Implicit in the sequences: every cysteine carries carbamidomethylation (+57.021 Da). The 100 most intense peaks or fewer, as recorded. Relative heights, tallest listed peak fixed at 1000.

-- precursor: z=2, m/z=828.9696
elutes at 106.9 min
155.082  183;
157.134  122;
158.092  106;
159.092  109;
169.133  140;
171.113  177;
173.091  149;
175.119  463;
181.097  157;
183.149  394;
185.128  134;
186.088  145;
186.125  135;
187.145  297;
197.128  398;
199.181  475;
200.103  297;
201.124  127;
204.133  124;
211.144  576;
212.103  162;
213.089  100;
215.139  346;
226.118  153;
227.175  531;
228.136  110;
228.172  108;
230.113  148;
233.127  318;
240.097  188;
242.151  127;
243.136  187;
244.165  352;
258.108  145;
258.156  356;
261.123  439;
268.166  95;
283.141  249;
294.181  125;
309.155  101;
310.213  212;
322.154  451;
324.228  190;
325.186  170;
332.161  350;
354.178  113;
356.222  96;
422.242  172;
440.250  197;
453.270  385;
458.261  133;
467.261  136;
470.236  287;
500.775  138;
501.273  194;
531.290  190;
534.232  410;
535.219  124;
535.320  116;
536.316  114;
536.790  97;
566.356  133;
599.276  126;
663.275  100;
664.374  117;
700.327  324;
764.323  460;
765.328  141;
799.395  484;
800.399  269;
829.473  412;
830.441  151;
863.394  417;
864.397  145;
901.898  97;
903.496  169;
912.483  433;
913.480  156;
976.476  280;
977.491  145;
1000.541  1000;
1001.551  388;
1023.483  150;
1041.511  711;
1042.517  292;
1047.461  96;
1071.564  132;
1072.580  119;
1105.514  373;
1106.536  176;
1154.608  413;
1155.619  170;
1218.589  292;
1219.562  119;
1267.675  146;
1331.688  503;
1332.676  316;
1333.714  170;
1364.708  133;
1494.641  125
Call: LIVPYAPGGTTDIIAR, 0.90
PTMs: none
Formula: C76H125N19O22
Calculated monoisotopic mass: 1655.9247 Da
Error: -0.0 ppm
Share of listed intensity explained: 16%
Bond coverage: 5 of 15
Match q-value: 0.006
Source protein: Extra-cytoplasmic solute receptor (bug, Q1LFD5)
Position in protein: 51-66
Taxon: Cupriavidus metallidurans
Order not fixed by the main ion series: P4-A6, G8-A15
Peak annotations: 158.092 y1-NH3, 175.119 y1, 199.181 a2, 227.175 b2, 500.775 y10 2+, 903.496 y9, 1000.541 y10, 1001.551 y10 iso1, 1331.688 y13

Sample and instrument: The sample was taken from Cupriavidus metallidurans CH34. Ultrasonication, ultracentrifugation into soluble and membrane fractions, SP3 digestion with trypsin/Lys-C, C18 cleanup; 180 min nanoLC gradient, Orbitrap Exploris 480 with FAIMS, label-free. Experimental condition: medium: Tris-buffered mineral salt medium with sodium gluconate. Protease: trypsin. The instrument in this experiment was Orbitrap Exploris 480; ions were fragmented by HCD.